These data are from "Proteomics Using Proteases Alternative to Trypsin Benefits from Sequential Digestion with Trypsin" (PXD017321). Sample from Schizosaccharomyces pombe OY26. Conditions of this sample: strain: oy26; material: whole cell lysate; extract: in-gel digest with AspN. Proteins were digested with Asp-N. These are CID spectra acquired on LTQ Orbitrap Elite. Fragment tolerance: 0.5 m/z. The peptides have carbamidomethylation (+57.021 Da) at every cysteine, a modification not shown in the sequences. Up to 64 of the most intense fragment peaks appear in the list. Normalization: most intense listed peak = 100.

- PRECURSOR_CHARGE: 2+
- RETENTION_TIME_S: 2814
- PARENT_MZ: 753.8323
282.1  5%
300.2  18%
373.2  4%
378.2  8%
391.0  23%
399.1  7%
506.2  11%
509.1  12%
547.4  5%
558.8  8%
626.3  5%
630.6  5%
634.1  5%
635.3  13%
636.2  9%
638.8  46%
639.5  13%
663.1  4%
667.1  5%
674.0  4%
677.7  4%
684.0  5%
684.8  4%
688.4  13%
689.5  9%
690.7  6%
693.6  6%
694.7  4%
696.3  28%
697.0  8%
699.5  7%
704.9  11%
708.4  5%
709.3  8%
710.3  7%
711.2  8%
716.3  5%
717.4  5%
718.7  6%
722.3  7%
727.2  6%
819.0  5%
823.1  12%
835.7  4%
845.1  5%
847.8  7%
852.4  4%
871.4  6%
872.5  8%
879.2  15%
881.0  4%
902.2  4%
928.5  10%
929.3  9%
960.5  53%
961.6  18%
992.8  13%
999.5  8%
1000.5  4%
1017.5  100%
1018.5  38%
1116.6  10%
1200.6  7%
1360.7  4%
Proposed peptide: DDCVGPEVEKACK (near certain)
Mods: only the fixed ones
Molecular formula: C60H99N17O24S2
Monoisotopic mass: 1505.6490 Da
Explained intensity: 55%
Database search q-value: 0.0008
Source protein: Phosphoglycerate kinase (pgk1, O60101)
Residues: 96-108
Peptide ends: one end was not made by the enzyme
Annotation: 378.2 y3; 391.0 b3; 506.2 y4; 509.1 y9^2+; 558.8 y10^2+; 626.3 b6-H2O; 635.3 y5; 638.8 y11^2+; 696.3 y12^2+; 716.3 y6-H2O; 960.5 y8; 961.6 y8 13C; 999.5 y9-H2O; 1017.5 y9; 1018.5 y9 13C; 1116.6 y10; 1200.6 b11; 1360.7 b12